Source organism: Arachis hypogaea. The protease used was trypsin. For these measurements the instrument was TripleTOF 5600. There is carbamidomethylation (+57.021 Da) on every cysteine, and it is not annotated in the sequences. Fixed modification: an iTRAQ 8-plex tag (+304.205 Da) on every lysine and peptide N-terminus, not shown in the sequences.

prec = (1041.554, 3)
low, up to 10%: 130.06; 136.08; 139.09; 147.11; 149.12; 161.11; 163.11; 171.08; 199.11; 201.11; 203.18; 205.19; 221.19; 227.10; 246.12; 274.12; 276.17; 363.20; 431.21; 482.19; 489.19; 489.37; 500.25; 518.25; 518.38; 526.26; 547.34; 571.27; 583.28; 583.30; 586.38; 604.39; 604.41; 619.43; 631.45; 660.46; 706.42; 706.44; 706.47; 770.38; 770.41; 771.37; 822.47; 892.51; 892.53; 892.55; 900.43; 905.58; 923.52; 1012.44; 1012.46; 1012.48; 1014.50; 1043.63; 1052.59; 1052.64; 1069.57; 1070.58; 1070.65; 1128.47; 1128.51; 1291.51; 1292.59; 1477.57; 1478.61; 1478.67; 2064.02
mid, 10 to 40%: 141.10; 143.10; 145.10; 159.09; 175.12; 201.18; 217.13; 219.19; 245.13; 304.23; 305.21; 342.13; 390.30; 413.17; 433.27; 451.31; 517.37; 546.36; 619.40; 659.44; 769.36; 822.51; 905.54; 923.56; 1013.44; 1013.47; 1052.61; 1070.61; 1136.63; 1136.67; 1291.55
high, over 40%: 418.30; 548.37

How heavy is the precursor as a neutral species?
3121.640 Da. Working: subtract the proton mass 1.00728 from the m/z, then multiply by 3.

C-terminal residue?
K (lysine).

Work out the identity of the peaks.
- immonium Y, 136.08
- immonium W, 159.09
- intact tag, 305.21
- int. PED, 342.13
- int. PEDA, 413.17
- int. PFW, 431.21
- b(1), 433.27
- y(1), 451.31
- b(2), 546.36
- y(2), 548.37
- y(3), 619.40
- a(3), 631.45
- b(3), 659.44
- y(4), 706.44
- b(4), 822.51
- y(5), 892.53
- b(5)-18, 905.54
- b(5), 923.56
- b(6)-18, 1052.61
- b(6), 1070.61
- y(7), 1136.63

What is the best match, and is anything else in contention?
* QLIYTFPEDASTSTGAPFWSAPK (prob. 99%)

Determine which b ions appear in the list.
b1, b2, b3, b4, b5 and b6.

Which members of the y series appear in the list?
y1, y2, y3, y4, y5 and y7.

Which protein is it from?
E1 ubiquitin-activating enzyme (Ahy_A07g032472, A0A445C6Y4), residues 855 to 877.

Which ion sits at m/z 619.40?
The signal at m/z 619.40 corresponds to y(3), namely the last 3 residues (APK), charge 1+.